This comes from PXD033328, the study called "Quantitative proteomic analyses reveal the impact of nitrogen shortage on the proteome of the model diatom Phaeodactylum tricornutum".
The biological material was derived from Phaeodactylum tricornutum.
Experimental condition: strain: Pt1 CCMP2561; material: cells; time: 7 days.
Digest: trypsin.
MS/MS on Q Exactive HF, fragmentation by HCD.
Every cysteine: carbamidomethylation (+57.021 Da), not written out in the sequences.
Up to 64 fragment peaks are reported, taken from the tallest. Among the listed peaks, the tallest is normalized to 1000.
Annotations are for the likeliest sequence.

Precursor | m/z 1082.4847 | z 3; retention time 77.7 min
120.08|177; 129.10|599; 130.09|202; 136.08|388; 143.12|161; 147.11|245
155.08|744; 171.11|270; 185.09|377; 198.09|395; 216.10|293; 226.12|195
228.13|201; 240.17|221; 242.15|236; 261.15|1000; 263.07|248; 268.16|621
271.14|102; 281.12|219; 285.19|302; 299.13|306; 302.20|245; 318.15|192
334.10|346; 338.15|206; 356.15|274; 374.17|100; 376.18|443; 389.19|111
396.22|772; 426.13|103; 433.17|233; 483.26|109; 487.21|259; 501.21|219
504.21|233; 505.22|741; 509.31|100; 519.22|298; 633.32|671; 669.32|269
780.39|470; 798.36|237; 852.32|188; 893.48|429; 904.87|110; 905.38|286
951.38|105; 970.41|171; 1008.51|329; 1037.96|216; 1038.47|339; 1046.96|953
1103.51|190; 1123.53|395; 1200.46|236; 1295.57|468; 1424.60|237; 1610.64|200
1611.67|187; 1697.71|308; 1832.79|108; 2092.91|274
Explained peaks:
147.11  y1
261.15  y2
376.18  y3
505.22  y4
633.32  y5
780.39  y6
893.48  y7
1008.51  y8
1123.53  y9
1295.57  y11
1424.60  y12
1697.71  y15
2092.91  y19
1046.96  y19++
1103.51  y20++
216.10  b3
374.17  b5
129.10  y1-H2O
130.09  y1-NH3
487.21  y4-H2O
904.87  y16-NH3++
1037.96  y19-H2O++
1038.47  y19-NH3++
198.09  b3-H2O
299.13  b4-H2O
356.15  b5-H2O
519.22  b6-H2O
852.32  b9-H2O
951.38  b10-H2O
143.12  internal AV-CO
155.08  internal PG
171.11  internal AV
242.15  internal LQ
263.07  internal DM(+15.99)
268.16  internal LPG
318.15  internal M(+15.99)AV
334.10  internal DM(+15.99)A
389.19  internal M(+15.99)AVA
396.22  internal PGLQ
426.13  internal YDM(+15.99)
433.17  internal DM(+15.99)AV
483.26  internal PGLQS
120.08  F immonium
136.08  Y immonium
Interpretation: GGTTGYDM(+15.99)AVALPGLQSGEEGDDDLFKEN(+0.98)NK
Conf.: highly likely
Modified residues: oxidation on M8 and deamidation on N29
Calculated mass: 3244.4354 Da
Intensity explained: 78%
Observed mass: 3244.432 Da
Order taken from the database: G1-T3, T4-G5, Y6-A11, P13-Q16, S17-E19, G21-D22